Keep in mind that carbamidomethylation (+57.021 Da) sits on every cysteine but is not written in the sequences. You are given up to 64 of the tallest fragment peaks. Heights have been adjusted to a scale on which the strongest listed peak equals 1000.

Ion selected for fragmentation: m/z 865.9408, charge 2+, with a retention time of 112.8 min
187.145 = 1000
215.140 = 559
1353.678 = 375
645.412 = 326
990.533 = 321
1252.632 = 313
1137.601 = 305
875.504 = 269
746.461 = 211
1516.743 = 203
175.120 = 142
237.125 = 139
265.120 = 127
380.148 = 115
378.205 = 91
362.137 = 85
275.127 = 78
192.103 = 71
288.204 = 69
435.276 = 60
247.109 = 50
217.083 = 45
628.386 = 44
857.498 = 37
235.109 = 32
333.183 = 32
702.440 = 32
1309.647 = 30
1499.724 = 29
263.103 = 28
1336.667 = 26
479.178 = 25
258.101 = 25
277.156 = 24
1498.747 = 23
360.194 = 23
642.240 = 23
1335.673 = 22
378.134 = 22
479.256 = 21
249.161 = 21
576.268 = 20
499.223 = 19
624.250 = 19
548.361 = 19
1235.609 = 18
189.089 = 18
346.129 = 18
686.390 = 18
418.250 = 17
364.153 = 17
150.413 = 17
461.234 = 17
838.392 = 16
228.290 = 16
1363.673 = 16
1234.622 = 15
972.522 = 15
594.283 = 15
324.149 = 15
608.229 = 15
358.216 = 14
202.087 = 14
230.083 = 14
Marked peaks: 175.120 is y1, 288.204 is y2, 435.276 is y3, 548.361 is y4, 645.412 is y5, 746.461 is y6, 875.504 is y7, 990.533 is y8, 1137.601 is y9, 1252.632 is y10, 1353.678 is y11, 1516.743 is y12, 215.140 is b2, 378.205 is b3, 479.256 is b4, 594.283 is b5, 418.250 is y3-NH3, 628.386 is y5-NH3, 857.498 is y7-H2O, 972.522 is y8-H2O, 1234.622 is y10-H2O, 1235.609 is y10-NH3, 1335.673 is y11-H2O, 1499.724 is y12-NH3, 360.194 is b3-H2O, 576.268 is b5-H2O, 187.145 is a2, 189.089 is internal TD-CO, 217.083 is internal TD, 235.109 is internal DF-CO, 237.125 is internal YT-CO, 247.109 is internal YT-H2O, 249.161 is internal LY-CO, 263.103 is internal DF, 265.120 is internal YT, 277.156 is internal LY, 346.129 is internal DET, 358.216 is internal PLF, 362.137 is internal YTD-H2O, 364.153 is internal TDF, 378.134 is internal DFD, 380.148 is internal YTD, 479.178 is internal TDFD, 1336.667 is y11-H2O M+1
Proposed sequence: TLYTDFDETPLFLR
Confidence: high, 99%
Chemical formula: C81H119N17O25
Calculated mass: 1729.8563 Da
Intensity explained: 91%
Backbone bonds with an ion: 12 of 13

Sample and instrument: Species sampled: Bombyx mori. The sample: material: whole animal; time: egg, freshly laid (white); stage: egg. The digestion used trypsin. Peptides were fragmented with HCD and the spectra were recorded on Orbitrap Exploris 480.